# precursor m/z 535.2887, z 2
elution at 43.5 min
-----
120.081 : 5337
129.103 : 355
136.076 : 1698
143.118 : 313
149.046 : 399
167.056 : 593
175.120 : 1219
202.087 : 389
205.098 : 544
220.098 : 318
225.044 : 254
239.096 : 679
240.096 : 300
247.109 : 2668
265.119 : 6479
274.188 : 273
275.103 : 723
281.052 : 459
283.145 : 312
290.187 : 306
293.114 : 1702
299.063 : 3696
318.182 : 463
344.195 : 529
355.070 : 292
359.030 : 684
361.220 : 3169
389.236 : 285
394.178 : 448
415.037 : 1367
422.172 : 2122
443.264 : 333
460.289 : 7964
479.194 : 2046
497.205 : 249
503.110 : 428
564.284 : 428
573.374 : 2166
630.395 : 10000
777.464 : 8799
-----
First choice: EYFGIVSVR, near certain, 99%
Modifications: none; Chemical formula: C50H76N12O14; Calculated monoisotopic mass: 1068.5604 Da; Mass error: +2.3 ppm; Share of listed intensity explained: 79%; Cleavages seen: 7 of 8; Protein's organism: Homo sapiens; Precursor neutral mass: 1068.563 Da; Order taken from the database: E1-Y2
Annotation:
630.395,y6
777.464,y7
460.289,y4
265.119,a2
120.081,immonium F
361.220,y3
573.374,y5
422.172,b3-H2O
479.194,b4-H2O
293.114,b2
136.076,immonium Y
175.120,y1
275.103,b2-H2O
205.098,FG internal
344.195,y3-NH3
318.182,FGI internal
443.264,y4-NH3
389.236,y7++
274.188,y2
497.205,b4

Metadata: Sample: Homo sapiens. The peptides come from proteins digested with trypsin. MS2 fragmentation method: HCD.